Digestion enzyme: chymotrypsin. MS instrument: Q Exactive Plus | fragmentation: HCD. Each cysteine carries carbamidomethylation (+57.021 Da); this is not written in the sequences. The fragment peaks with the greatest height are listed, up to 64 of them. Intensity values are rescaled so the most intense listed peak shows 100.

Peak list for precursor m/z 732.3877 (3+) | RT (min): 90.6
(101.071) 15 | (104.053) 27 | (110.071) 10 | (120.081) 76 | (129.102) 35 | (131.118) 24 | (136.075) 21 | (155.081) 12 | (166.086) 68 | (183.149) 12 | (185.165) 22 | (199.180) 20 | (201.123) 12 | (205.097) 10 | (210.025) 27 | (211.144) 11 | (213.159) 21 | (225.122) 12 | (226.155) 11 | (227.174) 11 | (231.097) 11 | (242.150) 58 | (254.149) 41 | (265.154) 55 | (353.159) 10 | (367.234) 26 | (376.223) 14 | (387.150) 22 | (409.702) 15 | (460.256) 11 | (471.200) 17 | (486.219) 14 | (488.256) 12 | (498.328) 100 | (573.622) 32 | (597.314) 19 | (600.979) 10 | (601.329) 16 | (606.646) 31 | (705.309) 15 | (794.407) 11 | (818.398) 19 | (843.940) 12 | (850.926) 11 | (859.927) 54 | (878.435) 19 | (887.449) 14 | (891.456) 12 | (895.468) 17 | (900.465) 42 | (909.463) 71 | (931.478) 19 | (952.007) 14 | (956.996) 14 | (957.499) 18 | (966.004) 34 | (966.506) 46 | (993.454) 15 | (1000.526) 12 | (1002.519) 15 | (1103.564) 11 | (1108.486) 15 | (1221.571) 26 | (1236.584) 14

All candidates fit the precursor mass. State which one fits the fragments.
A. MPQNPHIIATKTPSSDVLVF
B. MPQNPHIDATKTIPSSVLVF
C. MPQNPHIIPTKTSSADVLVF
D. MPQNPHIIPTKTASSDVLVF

A. Matched b and y fragment ions: 13 for A, 10 for B, 11 for C and 11 for D.

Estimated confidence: confident
Ion assignments: {"101.071": "immonium Q", "104.053": "immonium M", "110.071": "immonium H", "120.081": "immonium F", "166.086": "y1+", "185.165": "internal VL-CO", "199.180": "internal II-CO", "213.159": "internal VL", "227.174": "internal II", "265.154": "y2+", "353.159": "b6++", "387.150": "internal PSSD", "409.702": "b7++", "471.200": "b4+", "486.219": "internal PSSDV", "705.309": "b6+", "818.398": "b7+", "850.926": "b16-H2O++", "859.927": "b16++", "900.465": "b17-H2O++", "909.463": "b17++", "931.478": "b8+", "956.996": "b18-H2O++", "957.499": "b18-NH3++", "966.004": "b18++", "966.506": "b18++ 13C", "1002.519": "b9+", "1103.564": "b10+"}